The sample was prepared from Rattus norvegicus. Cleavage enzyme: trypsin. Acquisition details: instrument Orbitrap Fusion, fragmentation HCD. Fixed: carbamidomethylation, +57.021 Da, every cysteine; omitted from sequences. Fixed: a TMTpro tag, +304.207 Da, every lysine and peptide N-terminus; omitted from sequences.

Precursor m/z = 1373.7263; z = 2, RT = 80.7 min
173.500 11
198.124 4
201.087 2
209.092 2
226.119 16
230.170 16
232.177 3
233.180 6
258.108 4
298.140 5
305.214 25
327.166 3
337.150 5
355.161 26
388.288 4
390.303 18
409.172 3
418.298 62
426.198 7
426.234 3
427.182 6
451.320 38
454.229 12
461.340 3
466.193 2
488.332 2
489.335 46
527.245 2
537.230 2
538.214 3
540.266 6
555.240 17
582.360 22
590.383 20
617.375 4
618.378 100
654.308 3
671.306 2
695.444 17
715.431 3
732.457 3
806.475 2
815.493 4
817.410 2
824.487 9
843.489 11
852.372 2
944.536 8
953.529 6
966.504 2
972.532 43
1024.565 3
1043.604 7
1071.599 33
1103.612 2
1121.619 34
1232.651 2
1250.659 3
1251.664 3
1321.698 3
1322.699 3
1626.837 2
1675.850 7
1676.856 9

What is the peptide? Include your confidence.
LAEPQEVPQEAEPAEELMK - near certain, 99%

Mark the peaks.
451.320	y1
582.360	y2
695.444	y3
824.487	y4
953.529	y5
1024.565	y6
1121.619	y7
1250.659	y8
1321.698	y9
1675.850	y12
418.298	b1
489.335	b2
618.378	b3
715.431	b4
843.489	b5
972.532	b6
1071.599	b7
806.475	y4-H2O
1103.612	y7-H2O
1232.651	y8-H2O
390.303	a1
461.340	a2
590.383	a3
815.493	a5
944.536	a6
1043.604	a7
198.124	int PQ-CO
201.087	int AE
226.119	int PQ
258.108	int QE
298.140	int AEP
337.150	int EPQ-H2O
355.161	int EPQ
426.198	int AEPQ
427.182	int EAEP
454.229	int PQEV
540.266	int PAEEL
555.240	int PQEAE
671.306	int PAEELM
305.214	tag ion
1251.664	y8 isotope
1322.699	y9 isotope
1676.856	y12 isotope